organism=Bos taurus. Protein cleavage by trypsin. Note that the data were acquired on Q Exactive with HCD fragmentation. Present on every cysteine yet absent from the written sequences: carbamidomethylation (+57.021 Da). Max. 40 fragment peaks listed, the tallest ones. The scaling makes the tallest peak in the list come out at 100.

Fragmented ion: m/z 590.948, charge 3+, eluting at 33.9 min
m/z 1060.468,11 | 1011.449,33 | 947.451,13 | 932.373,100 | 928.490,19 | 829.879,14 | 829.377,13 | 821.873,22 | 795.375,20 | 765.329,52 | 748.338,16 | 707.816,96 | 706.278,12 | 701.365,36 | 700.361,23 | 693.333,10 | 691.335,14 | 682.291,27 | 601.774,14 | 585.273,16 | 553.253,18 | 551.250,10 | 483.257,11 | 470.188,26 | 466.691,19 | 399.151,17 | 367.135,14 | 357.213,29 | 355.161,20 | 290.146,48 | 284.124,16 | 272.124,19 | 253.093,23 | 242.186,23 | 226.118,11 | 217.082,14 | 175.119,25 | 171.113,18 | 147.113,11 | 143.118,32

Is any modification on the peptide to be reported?
Negative.

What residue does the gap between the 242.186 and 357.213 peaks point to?
A residue mass of 115.027, that of aspartate (D), matches the observed gap of 115.027.

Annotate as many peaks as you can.
175.119 y1 | 242.186 b2 | 284.124 int PDA | 290.146 y2 | 355.161 int PDAA | 357.213 b3 | 399.151 int DPDA | 466.691 y7++ | 483.257 int PDAAK | 553.253 y14+++ | 585.273 prec-NH3+++ | 601.774 y10++ | 706.278 y5 | 707.816 y12++ | 765.329 y13++ | 829.377 y14++ | 829.879 y14++ M+1 | 932.373 y7 | 1060.468 y8

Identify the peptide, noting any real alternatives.
IKDPDAAKPEDWDDR [99%]
Apparently also in the isolation window: AVSEIMEM[Oxidation]QK/2 at m/z 591.28, with 147.113 y1 | 171.113 b2 | 551.250 y4 | 682.291 y5 | 795.375 y6 | 1011.449 y8